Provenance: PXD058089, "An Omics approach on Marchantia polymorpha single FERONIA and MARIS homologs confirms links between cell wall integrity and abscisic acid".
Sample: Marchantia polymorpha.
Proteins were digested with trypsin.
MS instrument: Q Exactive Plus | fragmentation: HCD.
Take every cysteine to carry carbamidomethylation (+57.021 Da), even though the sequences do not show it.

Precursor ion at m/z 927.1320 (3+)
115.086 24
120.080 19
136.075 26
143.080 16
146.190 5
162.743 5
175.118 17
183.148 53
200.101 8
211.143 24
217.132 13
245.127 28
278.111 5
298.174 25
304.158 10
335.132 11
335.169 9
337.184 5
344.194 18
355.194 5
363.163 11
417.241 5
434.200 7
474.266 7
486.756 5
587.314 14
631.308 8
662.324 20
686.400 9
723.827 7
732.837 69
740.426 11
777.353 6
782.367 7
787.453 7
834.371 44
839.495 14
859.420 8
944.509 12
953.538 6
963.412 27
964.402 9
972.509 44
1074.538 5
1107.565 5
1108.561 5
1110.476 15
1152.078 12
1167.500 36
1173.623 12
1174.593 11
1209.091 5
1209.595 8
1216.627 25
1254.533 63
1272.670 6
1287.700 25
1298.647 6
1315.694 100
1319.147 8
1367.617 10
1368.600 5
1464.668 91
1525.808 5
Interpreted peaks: no ion series assigned
Shortlist: unassigned